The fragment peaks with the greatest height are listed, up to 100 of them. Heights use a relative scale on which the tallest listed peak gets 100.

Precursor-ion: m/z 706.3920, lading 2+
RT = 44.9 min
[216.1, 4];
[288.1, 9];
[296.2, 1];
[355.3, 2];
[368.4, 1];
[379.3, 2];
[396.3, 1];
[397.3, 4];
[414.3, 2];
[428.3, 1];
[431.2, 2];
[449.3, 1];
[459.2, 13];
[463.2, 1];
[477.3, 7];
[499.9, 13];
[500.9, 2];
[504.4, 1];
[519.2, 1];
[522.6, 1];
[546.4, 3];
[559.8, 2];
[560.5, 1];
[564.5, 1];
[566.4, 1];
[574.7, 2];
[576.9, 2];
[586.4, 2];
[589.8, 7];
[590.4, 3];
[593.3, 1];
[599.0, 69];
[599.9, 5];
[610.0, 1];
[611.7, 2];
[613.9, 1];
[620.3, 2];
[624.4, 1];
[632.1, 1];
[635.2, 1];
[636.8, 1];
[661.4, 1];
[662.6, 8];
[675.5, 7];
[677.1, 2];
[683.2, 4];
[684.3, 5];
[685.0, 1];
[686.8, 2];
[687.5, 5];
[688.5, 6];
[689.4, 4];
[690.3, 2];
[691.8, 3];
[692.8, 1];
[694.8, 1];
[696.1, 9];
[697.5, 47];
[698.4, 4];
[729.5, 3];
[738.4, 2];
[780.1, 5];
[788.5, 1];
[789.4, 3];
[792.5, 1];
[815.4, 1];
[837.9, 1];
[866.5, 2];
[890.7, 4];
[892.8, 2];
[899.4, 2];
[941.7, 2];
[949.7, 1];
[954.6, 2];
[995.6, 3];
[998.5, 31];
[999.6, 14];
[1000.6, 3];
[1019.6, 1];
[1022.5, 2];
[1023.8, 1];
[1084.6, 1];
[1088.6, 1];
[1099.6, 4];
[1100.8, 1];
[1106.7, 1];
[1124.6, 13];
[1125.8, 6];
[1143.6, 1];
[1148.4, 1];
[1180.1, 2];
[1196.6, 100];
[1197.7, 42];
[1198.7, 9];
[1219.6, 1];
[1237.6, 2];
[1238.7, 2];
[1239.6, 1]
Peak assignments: 1196.6 = y10 | 599.0 = y10++ | 697.5 = precursor-H2O++ | 1197.7 = y10 13C | 998.5 = y8 | 999.6 = y8 13C | 499.9 = y8++ | 1124.6 = b10 | 288.1 = y2 | 675.5 = y5 | 1125.8 = b10 13C | 216.1 = b2 | 397.3 = b4-NH3 | 1099.6 = y9 | 995.6 = b9 | 546.4 = y4 | 866.5 = b8 | 414.3 = b4
Putative peptide: SKPTPLLEEEIR - 99%
Formula: C62H106N16O21
Theoretical neutral mass: 1410.7718 Da
Precursor mass error: -1.7 ppm
Bonds covered: 7 of 11
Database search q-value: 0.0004
Observed mass: 1410.769 Da
Residues whose order the peaks leave open: S1-K2, P5-L7, I11-R12

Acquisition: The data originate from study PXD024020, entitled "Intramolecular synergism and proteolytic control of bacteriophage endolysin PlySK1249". Organisms in this study: Streptococcus agalactiae FSL S3-026 and Streptococcus dysgalactiae subsp. equisimilis SK1249. The proteins underwent trypsin digestion. The fragment scans are low resolution (about ±0.5 m/z).